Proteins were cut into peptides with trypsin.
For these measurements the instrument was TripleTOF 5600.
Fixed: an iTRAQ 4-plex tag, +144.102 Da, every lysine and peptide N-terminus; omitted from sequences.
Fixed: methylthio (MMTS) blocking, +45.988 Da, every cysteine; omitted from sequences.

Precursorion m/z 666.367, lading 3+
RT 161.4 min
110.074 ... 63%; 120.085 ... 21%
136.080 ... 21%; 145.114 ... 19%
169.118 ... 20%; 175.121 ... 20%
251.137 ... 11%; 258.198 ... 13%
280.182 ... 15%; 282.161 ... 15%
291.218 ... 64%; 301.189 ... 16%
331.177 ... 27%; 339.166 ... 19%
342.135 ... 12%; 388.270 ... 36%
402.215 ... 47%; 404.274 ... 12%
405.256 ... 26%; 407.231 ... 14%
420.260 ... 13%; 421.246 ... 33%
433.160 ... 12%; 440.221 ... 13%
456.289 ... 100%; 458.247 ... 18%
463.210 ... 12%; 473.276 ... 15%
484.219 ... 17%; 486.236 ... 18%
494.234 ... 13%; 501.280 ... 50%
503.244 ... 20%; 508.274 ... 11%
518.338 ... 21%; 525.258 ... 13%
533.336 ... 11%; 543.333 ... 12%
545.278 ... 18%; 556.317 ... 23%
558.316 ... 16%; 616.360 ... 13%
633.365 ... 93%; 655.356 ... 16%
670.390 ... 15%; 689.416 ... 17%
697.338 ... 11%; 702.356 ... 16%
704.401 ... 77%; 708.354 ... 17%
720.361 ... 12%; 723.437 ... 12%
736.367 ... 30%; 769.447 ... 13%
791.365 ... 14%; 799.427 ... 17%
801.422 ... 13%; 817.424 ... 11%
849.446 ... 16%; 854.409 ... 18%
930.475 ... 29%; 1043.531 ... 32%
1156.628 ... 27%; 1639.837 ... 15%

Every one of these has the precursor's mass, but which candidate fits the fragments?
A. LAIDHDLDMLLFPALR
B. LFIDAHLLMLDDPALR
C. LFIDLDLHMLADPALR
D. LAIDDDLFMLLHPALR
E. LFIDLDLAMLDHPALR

Option B.

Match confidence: 99%
Ions assigned:
m/z 110.074: Imm-H
m/z 175.121: y1+
m/z 258.198: b1+
m/z 405.256: b2+
m/z 421.246: b6++
m/z 456.289: y4+
m/z 518.338: b3+
m/z 633.365: b4+
m/z 704.401: b5+
m/z 799.427: y7+
m/z 930.475: y8+
m/z 1043.531: y9+
m/z 1156.628: y10+